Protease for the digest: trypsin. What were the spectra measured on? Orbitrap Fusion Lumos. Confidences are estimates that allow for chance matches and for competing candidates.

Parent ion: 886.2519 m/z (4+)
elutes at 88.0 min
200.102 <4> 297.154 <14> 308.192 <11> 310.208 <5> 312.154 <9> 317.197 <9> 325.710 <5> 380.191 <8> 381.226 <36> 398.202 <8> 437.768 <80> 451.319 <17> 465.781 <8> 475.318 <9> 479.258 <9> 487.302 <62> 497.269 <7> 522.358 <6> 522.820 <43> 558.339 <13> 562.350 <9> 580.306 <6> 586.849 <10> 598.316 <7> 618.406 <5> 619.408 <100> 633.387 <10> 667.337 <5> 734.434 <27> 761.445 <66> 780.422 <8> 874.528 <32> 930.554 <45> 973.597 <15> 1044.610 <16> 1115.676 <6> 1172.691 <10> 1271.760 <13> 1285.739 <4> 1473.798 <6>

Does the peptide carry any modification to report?
Yes, as follows: a TMTpro tag on the N-terminus and a TMTpro tag on K31.

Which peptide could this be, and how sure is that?
1. (tmtpro)-AVSAQLVAAGVPAQTVTSIGMGALNPVDPAK(tmtpro), high

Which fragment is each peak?
200.102 (int(AQ)), 297.154 (int(PAQ)), 310.208 (y3²⁺), 312.154 (int(PVD)), 398.202 (int(PAQT)), 451.319 (y1), 465.781 (y6²⁺), 475.318 (b2), 497.269 (int(PAQTV)), 522.358 (y2), 562.350 (b3), 598.316 (int(PAQTVT)), 619.408 (y3), 633.387 (b4), 734.434 (y4), 761.445 (b5), 874.528 (b6), 930.554 (y6), 973.597 (b7), 1115.676 (b9), 1172.691 (b10), 1271.760 (b11), 1285.739 (y10), 1473.798 (y12)

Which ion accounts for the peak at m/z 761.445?
The peak at m/z 761.445 is assigned to b5, which represents the first 5 residues (AVSAQ), charge 1+.

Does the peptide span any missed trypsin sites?
Count: 0.

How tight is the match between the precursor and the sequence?
Taking 886.2531 as the calculated m/z, the error equals -1.4 ppm.